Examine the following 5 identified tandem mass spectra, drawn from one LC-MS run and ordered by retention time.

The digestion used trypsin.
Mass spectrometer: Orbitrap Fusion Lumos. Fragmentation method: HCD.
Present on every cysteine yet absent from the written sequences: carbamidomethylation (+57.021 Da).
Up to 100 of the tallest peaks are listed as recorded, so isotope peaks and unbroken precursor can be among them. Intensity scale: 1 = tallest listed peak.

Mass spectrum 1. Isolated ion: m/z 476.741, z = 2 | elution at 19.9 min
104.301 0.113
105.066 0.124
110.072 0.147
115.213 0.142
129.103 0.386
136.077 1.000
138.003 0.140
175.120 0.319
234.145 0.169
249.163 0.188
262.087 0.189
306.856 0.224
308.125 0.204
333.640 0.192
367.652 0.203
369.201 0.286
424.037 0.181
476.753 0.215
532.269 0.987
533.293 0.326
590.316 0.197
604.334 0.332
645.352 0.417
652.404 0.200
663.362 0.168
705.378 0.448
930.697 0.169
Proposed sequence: SGYLYHGR
Conf.: 0.95
Elemental formula: C43H61N13O12
Observed mass: 951.467 Da
Order not shown by the fragments: S1-Y3, H6-G7
Peak annotations: 110.072 [immonium H]; 136.077 [immonium Y]; 175.120 [y1]; 308.125 [b3]; 369.201 [y3]; 532.269 [y4]; 645.352 [y5]

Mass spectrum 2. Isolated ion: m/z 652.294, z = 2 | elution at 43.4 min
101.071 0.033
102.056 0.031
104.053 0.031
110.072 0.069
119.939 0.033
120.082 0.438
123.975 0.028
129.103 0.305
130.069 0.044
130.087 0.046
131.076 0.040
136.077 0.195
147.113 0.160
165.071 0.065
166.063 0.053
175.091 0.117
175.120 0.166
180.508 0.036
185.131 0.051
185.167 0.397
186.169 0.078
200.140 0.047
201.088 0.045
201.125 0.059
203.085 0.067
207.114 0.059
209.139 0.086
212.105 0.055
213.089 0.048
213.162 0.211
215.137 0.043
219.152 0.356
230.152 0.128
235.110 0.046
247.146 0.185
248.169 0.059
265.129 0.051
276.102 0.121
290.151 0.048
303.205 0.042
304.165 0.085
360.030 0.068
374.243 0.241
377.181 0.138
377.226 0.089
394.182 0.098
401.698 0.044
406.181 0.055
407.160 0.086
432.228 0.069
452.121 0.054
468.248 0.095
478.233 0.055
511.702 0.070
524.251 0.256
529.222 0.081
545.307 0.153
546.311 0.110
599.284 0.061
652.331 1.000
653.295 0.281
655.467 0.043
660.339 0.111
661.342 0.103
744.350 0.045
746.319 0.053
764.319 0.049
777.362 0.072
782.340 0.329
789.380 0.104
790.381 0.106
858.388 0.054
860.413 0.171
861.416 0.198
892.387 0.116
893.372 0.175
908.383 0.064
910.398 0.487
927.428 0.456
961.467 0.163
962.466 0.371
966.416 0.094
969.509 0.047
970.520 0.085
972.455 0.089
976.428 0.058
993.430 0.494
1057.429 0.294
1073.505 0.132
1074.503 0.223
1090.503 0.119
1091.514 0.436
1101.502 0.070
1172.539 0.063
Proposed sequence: MAENNFEGYTK
Conf.: 0.90
Elemental formula: C56H82N14O20S
Observed mass: 1302.573 Da
Order not shown by the fragments: F6-E7, G8-T10
Peak annotations: 102.056 [immonium E]; 104.053 [immonium M]; 120.082 [immonium F]; 129.103 [y1-H2O]; 130.087 [y1-NH3]; 136.077 [immonium Y]; 147.113 [y1]; 175.091 [a2]; 203.085 [b2]; 230.152 [y2-H2O]; 468.248 [y4]; 744.350 [y6]; 858.388 [y7]; 972.455 [y8]; 1101.502 [y9]; 1172.539 [y10]

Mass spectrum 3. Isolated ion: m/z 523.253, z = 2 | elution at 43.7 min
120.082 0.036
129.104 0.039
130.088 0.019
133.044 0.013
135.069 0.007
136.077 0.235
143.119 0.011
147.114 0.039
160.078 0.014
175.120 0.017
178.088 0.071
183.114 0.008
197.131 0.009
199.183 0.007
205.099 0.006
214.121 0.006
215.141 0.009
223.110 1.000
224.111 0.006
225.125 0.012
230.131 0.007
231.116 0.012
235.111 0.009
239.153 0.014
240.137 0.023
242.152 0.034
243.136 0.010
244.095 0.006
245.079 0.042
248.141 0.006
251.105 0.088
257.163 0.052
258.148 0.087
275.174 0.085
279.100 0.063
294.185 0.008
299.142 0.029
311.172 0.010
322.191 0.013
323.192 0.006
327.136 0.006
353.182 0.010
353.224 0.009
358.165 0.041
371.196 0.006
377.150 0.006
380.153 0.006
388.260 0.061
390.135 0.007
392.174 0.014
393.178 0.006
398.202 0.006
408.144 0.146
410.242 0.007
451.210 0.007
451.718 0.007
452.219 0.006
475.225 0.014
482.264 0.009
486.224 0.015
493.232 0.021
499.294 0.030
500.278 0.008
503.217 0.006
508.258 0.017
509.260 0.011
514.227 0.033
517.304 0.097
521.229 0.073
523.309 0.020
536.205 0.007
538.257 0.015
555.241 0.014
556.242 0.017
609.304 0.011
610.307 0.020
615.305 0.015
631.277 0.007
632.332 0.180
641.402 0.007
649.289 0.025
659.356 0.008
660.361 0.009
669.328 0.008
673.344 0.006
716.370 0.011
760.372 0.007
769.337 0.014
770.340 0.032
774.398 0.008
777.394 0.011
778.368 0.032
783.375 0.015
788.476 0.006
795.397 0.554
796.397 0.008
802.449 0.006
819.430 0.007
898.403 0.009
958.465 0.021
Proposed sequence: SYYDELQK
Conf.: 0.99
Elemental formula: C47H68N10O17
Observed mass: 1044.491 Da
Order not shown by the fragments: none
Peak annotations: 129.104 [y1-H2O]; 130.088 [y1-NH3]; 136.077 [immonium Y]; 147.114 [y1]; 215.141 [EL-CO internal]; 223.110 [a2]; 224.111 [a2 13C]; 225.125 [EL-H2O internal]; 242.152 [LQ internal]; 243.136 [EL internal]; 245.079 [DE internal]; 251.105 [b2]; 257.163 [y2-H2O]; 258.148 [y2-NH3]; 275.174 [y2]; 279.100 [YD internal]; 299.142 [YY-CO internal]; 327.136 [YY internal]; 358.165 [DEL internal]; 371.196 [ELQ internal]; 388.260 [y3]; 390.135 [YDE-H2O internal]; 398.202 [y6^2]; 408.144 [YDE internal]; 486.224 [DELQ internal]; 499.294 [y4-H2O]; 500.278 [y4-NH3]; 517.304 [y4]; 521.229 [YDEL internal]; 615.305 [y5-NH3]; 632.332 [y5]; 778.368 [y6-NH3]; 795.397 [y6]; 796.397 [y6 13C]; 958.465 [y7]

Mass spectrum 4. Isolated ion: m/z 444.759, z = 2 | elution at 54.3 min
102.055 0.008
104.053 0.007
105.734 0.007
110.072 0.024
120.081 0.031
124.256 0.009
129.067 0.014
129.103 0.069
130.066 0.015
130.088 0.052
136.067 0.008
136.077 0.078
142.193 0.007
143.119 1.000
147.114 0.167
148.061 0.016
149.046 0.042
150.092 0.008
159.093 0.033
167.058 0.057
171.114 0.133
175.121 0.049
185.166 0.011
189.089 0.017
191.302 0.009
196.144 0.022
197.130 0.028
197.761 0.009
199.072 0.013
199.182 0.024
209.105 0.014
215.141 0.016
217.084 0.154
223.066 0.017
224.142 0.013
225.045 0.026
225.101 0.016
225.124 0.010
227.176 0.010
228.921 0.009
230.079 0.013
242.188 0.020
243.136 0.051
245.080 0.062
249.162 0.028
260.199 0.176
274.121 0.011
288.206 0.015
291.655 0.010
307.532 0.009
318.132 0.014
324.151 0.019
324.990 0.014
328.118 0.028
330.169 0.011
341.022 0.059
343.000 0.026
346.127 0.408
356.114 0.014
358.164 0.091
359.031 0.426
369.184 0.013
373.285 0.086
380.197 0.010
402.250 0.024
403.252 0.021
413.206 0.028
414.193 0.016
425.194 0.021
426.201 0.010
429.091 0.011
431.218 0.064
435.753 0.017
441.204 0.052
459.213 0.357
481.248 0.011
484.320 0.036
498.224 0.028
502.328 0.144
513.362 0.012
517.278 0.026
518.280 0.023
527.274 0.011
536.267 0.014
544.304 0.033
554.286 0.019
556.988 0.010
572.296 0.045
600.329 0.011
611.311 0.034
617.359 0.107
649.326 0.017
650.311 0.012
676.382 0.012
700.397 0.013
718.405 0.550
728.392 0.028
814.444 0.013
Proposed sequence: GITDELIK
Conf.: 0.99
Elemental formula: C39H69N9O14
Observed mass: 887.503 Da
Order not shown by the fragments: G1-I2
Peak annotations: 102.055 [immonium E]; 129.103 [y1-H2O]; 130.088 [y1-NH3]; 143.119 [a2]; 147.114 [y1]; 171.114 [b2]; 189.089 [TD-CO internal]; 197.130 [IT-H2O internal]; 199.072 [TD-H2O internal]; 199.182 [LI-CO internal]; 215.141 [IT internal]; 217.084 [TD internal]; 225.124 [EL-H2O internal]; 227.176 [LI internal]; 242.188 [y2-H2O]; 243.136 [EL internal]; 245.080 [DE internal]; 260.199 [y2]; 328.118 [TDE-H2O internal]; 330.169 [ITD internal]; 346.127 [TDE internal]; 358.164 [DEL internal]; 369.184 [b4-H2O]; 373.285 [y3]; 435.753 [precursor-H2O^2]; 459.213 [ITDE internal]; 484.320 [y4-H2O]; 498.224 [b5-H2O]; 502.328 [y4]; 600.329 [y5-NH3]; 611.311 [b6-H2O]; 617.359 [y5]; 700.397 [y6-H2O]; 718.405 [y6]

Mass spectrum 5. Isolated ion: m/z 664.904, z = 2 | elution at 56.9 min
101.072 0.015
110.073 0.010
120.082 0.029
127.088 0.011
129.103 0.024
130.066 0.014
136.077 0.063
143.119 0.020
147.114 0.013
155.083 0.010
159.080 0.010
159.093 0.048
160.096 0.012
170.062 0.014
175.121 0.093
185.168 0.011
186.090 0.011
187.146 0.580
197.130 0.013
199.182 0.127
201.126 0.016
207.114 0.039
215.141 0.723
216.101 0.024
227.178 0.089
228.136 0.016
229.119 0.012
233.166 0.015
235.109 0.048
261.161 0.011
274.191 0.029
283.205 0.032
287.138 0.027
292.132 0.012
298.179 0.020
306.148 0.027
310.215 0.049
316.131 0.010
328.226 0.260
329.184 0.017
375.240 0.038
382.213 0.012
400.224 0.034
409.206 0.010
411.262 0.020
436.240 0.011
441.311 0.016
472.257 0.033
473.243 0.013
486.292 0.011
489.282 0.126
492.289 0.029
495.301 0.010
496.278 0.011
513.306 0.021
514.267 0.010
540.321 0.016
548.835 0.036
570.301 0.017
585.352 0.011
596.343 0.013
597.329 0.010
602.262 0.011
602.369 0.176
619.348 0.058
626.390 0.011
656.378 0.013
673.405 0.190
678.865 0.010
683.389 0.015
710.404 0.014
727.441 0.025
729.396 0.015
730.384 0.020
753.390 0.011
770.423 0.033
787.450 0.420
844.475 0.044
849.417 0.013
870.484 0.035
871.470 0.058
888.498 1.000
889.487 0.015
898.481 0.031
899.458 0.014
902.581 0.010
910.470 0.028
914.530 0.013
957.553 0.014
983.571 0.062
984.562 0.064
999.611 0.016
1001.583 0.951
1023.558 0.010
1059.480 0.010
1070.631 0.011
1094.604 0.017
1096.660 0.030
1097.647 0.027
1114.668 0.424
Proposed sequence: TLILTNALNTVR
Conf.: 0.99
Elemental formula: C58H105N17O18
Observed mass: 1327.793 Da
Order not shown by the fragments: T1-L2
Peak annotations: 175.121 [y1]; 186.090 [NA internal]; 187.146 [a2]; 197.130 [b2-H2O]; 199.182 [LI-CO internal]; 201.126 [TV internal]; 215.141 [b2]; 216.101 [TN internal]; 227.178 [LI internal]; 228.136 [LN internal]; 274.191 [y2]; 287.138 [TNA internal]; 310.215 [b3-H2O]; 328.226 [b3]; 329.184 [LTN internal]; 375.240 [y3]; 400.224 [LTNA internal]; 436.240 [y8-NH3^2]; 441.311 [b4]; 472.257 [y4-NH3]; 489.282 [y4]; 492.289 [y9-H2O^2]; 548.835 [y10-H2O^2]; 602.369 [y5]; 673.405 [y6]; 727.441 [b7]; 770.423 [y7-NH3]; 787.450 [y7]; 870.484 [y8-H2O]; 871.470 [y8-NH3]; 888.498 [y8]; 983.571 [y9-H2O]; 984.562 [y9-NH3]; 1001.583 [y9]; 1096.660 [y10-H2O]; 1097.647 [y10-NH3]; 1114.668 [y10]